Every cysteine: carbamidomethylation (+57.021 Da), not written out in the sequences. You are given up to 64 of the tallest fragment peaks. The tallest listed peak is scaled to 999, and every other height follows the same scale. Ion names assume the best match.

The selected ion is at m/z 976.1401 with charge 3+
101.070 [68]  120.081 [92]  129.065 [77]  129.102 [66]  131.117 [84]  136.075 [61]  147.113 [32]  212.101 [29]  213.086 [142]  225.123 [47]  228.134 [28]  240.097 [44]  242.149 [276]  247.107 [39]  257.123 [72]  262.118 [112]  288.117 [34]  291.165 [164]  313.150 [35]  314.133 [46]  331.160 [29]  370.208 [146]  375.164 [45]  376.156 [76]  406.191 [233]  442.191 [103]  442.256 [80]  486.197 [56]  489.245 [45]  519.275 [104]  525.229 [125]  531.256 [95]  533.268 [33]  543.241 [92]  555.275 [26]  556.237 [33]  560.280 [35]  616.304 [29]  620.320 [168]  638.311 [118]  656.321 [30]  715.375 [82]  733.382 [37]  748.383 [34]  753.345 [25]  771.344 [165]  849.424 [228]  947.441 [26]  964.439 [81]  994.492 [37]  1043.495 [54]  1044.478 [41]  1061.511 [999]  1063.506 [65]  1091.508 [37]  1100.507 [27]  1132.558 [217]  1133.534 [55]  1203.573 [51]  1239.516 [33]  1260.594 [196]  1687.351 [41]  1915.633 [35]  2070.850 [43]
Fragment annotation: 147.113 [y1 +K] | 291.165 [y3 +SG] | 406.191 [y4 +D] | 519.275 [y5 +I] | 620.320 [y6 +T] | 748.383 [y7 +Q] | 849.424 [y8 +T] | 964.439 [y9 +D] | 1061.511 [y10 +P] | 531.256 [y10 2+] | 1132.558 [y11 +A] | 1203.573 [y12 +A] | 1260.594 [y13 +G] | 242.149 [b2 +IQ] | 370.208 [b3 +Q] | 533.268 [b4 +Y] | 733.382 [b6 +TV] | 994.492 [b8 +NF] | 129.102 [y1-H2O] | 947.441 [y9-NH3] | 1043.495 [y10-H2O] | 1044.478 [y10-NH3] | 225.123 [b2-NH3] | 616.304 [b5-H2O] | 715.375 [b6-H2O] | 1091.508 [b9-NH3] | 129.065 [internal-AG] | 213.086 [internal-PD] | 228.134 [internal-NL] | 257.123 [internal-QQ] | 262.118 [internal-NF] | 288.117 [internal-TEG] | 313.150 [internal-TQT-H2O] | 314.133 [internal-PDT] | 331.160 [internal-TQT] | 442.191 [internal-PDTQ] | 489.245 [internal-NFNL] | 543.241 [internal-PDTQT] | 656.321 [internal-PDTQTI] | 101.070 [imm. Q] | 120.081 [imm. F] | 136.075 [imm. Y]
Match: IQQYTVNFNLAGSTEGAAPDTQTIDSGK (0.99)
Precursor mass error: -0.3 ppm
Cleavages seen: 17 of 27
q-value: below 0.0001
From protein: Endonuclease/exonuclease/phosphatase domain-containing protein (HMPREF9195_00879, A0AA87NV39)
Position in protein: 101-128
Residues whose order the peaks leave open: I1-Q2, T5-V6, N7-F8, N9-E15, S26-G27

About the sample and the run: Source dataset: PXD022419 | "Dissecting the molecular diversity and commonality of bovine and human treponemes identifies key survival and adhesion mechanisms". Digestion enzyme: trypsin. The instrument was Q Exactive.